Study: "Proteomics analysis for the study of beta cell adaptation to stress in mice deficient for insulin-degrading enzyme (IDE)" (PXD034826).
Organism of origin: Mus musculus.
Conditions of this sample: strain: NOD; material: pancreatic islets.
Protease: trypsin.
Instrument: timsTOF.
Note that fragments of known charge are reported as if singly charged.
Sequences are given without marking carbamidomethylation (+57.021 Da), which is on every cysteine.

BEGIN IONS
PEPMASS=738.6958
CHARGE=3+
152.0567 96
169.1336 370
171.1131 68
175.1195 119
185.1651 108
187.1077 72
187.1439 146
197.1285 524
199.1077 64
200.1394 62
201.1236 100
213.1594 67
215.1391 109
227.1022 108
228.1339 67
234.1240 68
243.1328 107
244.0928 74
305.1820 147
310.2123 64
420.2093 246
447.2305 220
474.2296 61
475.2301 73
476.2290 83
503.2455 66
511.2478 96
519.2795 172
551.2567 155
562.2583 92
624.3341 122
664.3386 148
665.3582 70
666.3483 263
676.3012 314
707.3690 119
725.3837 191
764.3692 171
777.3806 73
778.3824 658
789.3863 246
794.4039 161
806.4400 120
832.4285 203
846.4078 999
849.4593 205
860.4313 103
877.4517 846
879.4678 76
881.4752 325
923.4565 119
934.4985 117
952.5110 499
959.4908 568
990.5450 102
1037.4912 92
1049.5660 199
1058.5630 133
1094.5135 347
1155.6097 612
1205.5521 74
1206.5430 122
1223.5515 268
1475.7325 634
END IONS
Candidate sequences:
- LGEHNINVLEGNEQFVDSAK selected as M+1 (confidence 0.90)
Modifications: none; Calculated mass: 2212.0760 Da; Share of listed intensity explained: 35%; Cleavages seen: 14 of 19; Protein match: Anionic trypsin-2 (Prss2, P07146); Precursor neutral mass: 2213.066 Da (M+1 peak); Residues the ladder does not order: L1-G2, E3-N5, S18-K20
Assigned peaks:
171.11	b2+
200.14	y2-H2O+
201.12	y2-NH3+
305.18	y3+
420.21	y4+
519.28	y5+
551.26	b5+
664.34	b6+
666.35	y6+
777.38	y7-NH3+
778.38	b7+
794.40	y7+
849.46	a8+
860.43	b8-NH3+
877.45	b8+
923.46	y8+
990.55	b9+
1037.49	y9+
1094.51	y10+
1205.55	y11-H2O+
1206.54	y11-NH3+
1223.55	y11+